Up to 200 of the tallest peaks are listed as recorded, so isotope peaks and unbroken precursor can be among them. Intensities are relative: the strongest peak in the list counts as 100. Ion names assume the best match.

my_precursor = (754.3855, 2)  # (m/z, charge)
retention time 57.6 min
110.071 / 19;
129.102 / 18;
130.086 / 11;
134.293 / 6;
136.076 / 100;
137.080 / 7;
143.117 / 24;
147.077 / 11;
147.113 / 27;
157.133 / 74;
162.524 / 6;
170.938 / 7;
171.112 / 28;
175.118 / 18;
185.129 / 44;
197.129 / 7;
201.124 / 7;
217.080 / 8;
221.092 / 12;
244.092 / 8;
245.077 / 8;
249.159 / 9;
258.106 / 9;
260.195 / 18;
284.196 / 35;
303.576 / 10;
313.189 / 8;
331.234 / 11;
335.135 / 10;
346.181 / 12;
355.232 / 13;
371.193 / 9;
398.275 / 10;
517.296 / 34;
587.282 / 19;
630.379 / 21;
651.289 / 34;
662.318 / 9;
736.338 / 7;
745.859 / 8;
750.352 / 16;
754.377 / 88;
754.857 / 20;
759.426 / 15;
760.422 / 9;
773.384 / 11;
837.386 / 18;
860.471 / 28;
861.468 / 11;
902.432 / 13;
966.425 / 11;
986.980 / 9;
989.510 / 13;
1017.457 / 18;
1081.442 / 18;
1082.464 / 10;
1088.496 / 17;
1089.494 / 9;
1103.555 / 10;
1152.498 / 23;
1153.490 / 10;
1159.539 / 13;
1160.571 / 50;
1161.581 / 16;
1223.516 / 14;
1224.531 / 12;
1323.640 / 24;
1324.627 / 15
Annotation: 147.113 (y_1) | 260.195 (y_2) | 331.234 (y_3) | 517.296 (y_5) | 630.379 (y_6) | 759.426 (y_7) | 860.471 (y_8) | 989.510 (y_9) | 1103.555 (y_10) | 1160.571 (y_11) | 1323.640 (y_12) | 662.318 (y_12++) | 185.129 (b_2) | 129.102 (y_1-H2O) | 130.086 (y_1-NH3) | 1159.539 (b_11-H2O) | 157.133 (a_2) | 745.859 (p-NH3++) | 143.117 (int(IG-CO)) | 171.112 (int(IG)) | 221.092 (int(YG)) | 244.092 (int(NE)) | 258.106 (int(GEA)) | 335.135 (int(YGN)) | 371.193 (int(IGEA)) | 136.076 (imm(Y)) | 137.080 (imm(Y) isotope) | 861.468 (y_8 isotope) | 1161.581 (y_11 isotope)
Assignment: AIYGNETEIGEALK
ID confidence: confident
Precursor mass error: -0.1 ppm
Explained intensity: 53%
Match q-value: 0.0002
From protein: Aldo-keto reductase family 1 member A1 (AKR1A1, Q3ZCJ2)
Residues: 48-61
Measured neutral mass: 1506.756 Da
Cleavage: one end was not made by the enzyme
Order not shown by the fragments: A1-I2, G10-E11

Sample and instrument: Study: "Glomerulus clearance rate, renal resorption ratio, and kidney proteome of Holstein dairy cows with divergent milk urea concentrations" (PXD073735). The sample under study is from Bos taurus. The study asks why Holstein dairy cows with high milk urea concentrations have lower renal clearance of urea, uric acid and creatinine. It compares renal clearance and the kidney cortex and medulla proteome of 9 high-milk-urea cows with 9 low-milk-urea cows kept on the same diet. enzyme=trypsin. The experiment used Q Exactive HF as its mass spectrometer.